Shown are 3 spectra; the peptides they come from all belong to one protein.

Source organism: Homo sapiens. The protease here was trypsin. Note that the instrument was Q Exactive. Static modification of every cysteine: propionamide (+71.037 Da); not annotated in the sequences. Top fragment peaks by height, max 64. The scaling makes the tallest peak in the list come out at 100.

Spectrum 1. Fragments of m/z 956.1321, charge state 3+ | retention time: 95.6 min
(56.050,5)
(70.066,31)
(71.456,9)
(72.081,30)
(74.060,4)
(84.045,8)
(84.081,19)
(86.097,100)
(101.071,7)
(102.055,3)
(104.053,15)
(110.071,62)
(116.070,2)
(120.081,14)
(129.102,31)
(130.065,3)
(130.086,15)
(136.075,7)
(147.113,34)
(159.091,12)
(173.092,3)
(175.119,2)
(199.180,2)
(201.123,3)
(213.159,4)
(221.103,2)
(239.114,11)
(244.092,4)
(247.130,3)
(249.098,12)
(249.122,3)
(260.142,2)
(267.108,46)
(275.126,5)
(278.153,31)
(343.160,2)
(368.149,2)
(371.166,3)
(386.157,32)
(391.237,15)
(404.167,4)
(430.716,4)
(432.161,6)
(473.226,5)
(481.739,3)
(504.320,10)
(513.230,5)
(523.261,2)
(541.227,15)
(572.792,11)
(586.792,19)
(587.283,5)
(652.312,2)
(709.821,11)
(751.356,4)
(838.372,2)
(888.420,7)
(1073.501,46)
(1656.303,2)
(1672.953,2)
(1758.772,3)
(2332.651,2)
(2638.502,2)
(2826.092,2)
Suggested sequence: HEHHPLHGQVMDEQTMVQDILLMK
Assignment confidence: 99%
Fragment ions: 147.113 [y1], 74.060 [y1++], 278.153 [y2], 391.237 [y3], 504.320 [y4], 267.108 [b2], 404.167 [b3], 541.227 [b4], 751.356 [b6], 888.420 [b7], 473.226 [b8++], 1073.501 [b9], 586.792 [b10++], 652.312 [b11++], 709.821 [b12++], 838.372 [b14++], 129.102 [y1-H2O], 130.086 [y1-NH3], 260.142 [y2-H2O], 249.098 [b2-H2O], 386.157 [b3-H2O], 1758.772 [b15-H2O], 239.114 [a2], 513.230 [a4], 244.092 [internal QD], 247.130 [internal HH-CO], 275.126 [internal HH], 343.160 [internal VQD], 70.066 [immonium P], 72.081 [immonium V], 84.045 [immonium E-H2O], 84.081 [immonium K-NH3], 86.097 [immonium L/I], 101.071 [immonium Q], 102.055 [immonium E], 104.053 [immonium M], 110.071 [immonium H]

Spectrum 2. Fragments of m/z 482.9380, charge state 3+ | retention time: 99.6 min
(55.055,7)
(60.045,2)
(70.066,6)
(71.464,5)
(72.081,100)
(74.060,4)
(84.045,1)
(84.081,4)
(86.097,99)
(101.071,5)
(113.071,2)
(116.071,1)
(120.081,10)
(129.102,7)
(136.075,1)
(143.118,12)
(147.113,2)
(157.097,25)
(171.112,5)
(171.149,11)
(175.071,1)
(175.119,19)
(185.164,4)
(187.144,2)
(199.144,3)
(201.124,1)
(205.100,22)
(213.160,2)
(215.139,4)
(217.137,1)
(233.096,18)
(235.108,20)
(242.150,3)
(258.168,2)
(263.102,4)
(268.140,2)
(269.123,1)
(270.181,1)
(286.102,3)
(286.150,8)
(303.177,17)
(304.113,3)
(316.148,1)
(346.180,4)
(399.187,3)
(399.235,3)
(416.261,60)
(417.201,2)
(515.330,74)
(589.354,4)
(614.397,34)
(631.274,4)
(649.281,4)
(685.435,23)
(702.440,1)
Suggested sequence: TMITDSLAVVLQR
Assignment confidence: 99%
Fragment ions: 175.119 [y1], 303.177 [y2], 416.261 [y3], 515.330 [y4], 258.168 [y4++], 614.397 [y5], 685.435 [y6], 233.096 [b2], 346.180 [b3], 649.281 [b6], 286.150 [y2-NH3], 399.235 [y3-NH3], 631.274 [b6-H2O], 74.060 [a1], 205.100 [a2], 143.118 [internal AV-CO], 171.112 [internal AV], 171.149 [internal VV-CO], 185.164 [internal VL-CO], 187.144 [internal IT-CO], 199.144 [internal VV], 201.124 [internal SL], 213.160 [internal VL], 215.139 [internal IT], 242.150 [internal LQ], 270.181 [internal AVV], 286.102 [internal TDS-H2O], 304.113 [internal TDS], 316.148 [internal DSL], 417.201 [internal ITDS], 60.045 [immonium S], 72.081 [immonium V], 84.045 [immonium Q-NH3], 86.097 [immonium L/I], 101.071 [immonium Q]

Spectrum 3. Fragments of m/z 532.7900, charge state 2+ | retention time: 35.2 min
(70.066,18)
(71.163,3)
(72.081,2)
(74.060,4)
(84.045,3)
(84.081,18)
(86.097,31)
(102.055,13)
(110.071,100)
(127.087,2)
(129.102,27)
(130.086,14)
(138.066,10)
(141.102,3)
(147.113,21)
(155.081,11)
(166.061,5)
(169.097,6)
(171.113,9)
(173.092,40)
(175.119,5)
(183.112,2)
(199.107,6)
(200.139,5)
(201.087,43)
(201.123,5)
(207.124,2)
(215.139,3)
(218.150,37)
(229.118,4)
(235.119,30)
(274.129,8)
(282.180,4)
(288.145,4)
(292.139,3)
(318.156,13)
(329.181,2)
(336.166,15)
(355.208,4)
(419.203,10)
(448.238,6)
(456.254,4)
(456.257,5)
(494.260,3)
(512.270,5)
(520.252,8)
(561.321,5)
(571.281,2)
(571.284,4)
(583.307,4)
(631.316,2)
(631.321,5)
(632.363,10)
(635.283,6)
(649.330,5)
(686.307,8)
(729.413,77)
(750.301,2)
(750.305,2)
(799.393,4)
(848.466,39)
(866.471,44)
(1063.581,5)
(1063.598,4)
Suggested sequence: TPHPALTEAK
Assignment confidence: 99%
Fragment ions: 147.113 [y1], 218.150 [y2], 448.238 [y4], 561.321 [y5], 632.363 [y6], 729.413 [y7], 866.471 [y8], 199.107 [b2], 336.166 [b3], 129.102 [y1-H2O], 130.086 [y1-NH3], 200.139 [y2-H2O], 201.123 [y2-NH3], 329.181 [y3-H2O], 848.466 [y8-H2O], 318.156 [b3-H2O], 74.060 [a1], 171.113 [a2], 141.102 [internal PA-CO], 169.097 [internal PA], 173.092 [internal EA-CO], 201.087 [internal EA], 207.124 [internal PH-CO], 215.139 [internal LT], 235.119 [internal PH], 282.180 [internal PAL], 512.270 [internal PALTE], 583.307 [internal PALTEA], 70.066 [immonium P], 84.045 [immonium E-H2O], 84.081 [immonium K-NH3], 86.097 [immonium L/I], 102.055 [immonium E], 110.071 [immonium H]

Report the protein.
Beta-galactosidase (lacZ, P00722, Escherichia coli).

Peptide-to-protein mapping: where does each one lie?
TMITDSLAVVLQR (2-14), HEHHPLHGQVMDEQTMVQDILLMK (358-381), TPHPALTEAK (613-622).

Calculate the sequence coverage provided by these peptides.
They account for 47 of the protein's 1024 residues (5%).